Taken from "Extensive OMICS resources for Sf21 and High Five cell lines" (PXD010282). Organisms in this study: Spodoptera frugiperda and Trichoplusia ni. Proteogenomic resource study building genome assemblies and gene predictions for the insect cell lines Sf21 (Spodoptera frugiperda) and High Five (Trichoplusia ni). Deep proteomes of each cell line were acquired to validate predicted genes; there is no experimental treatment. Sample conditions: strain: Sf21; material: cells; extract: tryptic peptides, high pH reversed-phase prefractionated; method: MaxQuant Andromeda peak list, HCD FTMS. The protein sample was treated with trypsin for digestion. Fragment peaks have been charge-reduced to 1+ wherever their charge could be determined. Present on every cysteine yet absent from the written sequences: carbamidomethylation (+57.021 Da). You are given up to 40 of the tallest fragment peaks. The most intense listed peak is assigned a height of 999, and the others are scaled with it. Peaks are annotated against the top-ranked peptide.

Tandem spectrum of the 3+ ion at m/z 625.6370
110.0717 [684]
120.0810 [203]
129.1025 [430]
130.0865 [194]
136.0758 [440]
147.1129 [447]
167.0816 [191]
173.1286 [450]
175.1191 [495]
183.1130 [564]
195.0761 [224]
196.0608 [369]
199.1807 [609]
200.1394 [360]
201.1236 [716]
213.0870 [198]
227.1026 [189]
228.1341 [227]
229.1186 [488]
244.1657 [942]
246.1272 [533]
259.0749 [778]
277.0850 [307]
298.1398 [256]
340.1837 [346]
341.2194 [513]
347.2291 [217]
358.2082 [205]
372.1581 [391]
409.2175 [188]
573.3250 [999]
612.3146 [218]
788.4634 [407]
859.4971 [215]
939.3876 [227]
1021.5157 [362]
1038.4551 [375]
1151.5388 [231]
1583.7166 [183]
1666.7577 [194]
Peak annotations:
| m/z | ion |
|---|---|
| 147.11 | y1 |
| 244.17 | y2 |
| 358.21 | y3 |
| 939.39 | y7 |
| 1038.46 | y8 |
| 1151.54 | y9 |
| 229.12 | b2 |
| 129.10 | y1-H2O |
| 130.09 | y1-NH3 |
| 298.14 | b3-H2O |
| 201.12 | a2 |
| 409.22 | internal-LASH |
| 110.07 | Imm-H |
| 136.08 | Imm-Y |
Putative peptide: LDSLASHLVECEYNPK (highly likely)
Modified residues: only the fixed ones
Molecular formula: C81H127N21O28S
Theoretical neutral mass: 1873.8880 Da
Precursor error: +0.6 ppm
Intensity explained: 37%
Cleavages seen: 7 of 15
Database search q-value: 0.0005
Precursor neutral mass: 1873.889 Da
Order not shown by the fragments: L1-D2, S3-H7, E10-Y13